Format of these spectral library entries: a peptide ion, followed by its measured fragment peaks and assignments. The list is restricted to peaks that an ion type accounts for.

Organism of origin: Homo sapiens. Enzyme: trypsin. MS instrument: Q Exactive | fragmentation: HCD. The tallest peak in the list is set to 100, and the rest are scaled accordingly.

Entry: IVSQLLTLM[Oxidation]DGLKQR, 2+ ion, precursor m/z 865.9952
- 101.071 | 9 imm(Q)
- 175.119 | 14 y1+
- 185.165 | 49 a2+
- 213.160 | 48 b2+
- 216.098 | 42 SQ internal
- 227.175 | 8 LL internal
- 242.186 | 8 LK internal
- 300.192 | 8 b3+
- 303.177 | 15 y2+
- 315.166 | 13 VSQ internal
- 329.182 | 39 SQL internal
- 410.240 | 17 b4-H2O+
- 428.250 | 36 b4+
- 431.272 | 14 y3+
- 442.266 | 20 SQLL internal
- 513.340 | 13 a5+
- 541.334 | 34 b5+
- 595.832 | 10 y10++
- 601.377 | 68 y5+
- 620.375 | 9 y11-CH4SO++
- 652.374 | 14 y11++
- 716.404 | 32 y6+
- 727.919 | 23 y13-CH4SO++
- 737.454 | 9 b7-H2O+
- 751.409 | 21 y13-NH3++
- 759.918 | 44 y13++
- 799.441 | 34 y7-CH4SO+
- 809.452 | 10 y14++
- 833.995 | 33 precursor-CH4SO++
- 863.439 | 38 y7+
- 912.526 | 30 y8-CH4SO+
- 976.524 | 41 y8+
- 1013.572 | 69 y9-CH4SO+
- 1077.571 | 100 y9+
- 1126.657 | 60 y10-CH4SO+
- 1190.655 | 86 y10+
- 1239.742 | 25 y11-CH4SO+
- 1303.740 | 37 y11+
- 1454.829 | 20 y13-CH4SO+
- 1518.827 | 26 y13+
Probability: 99%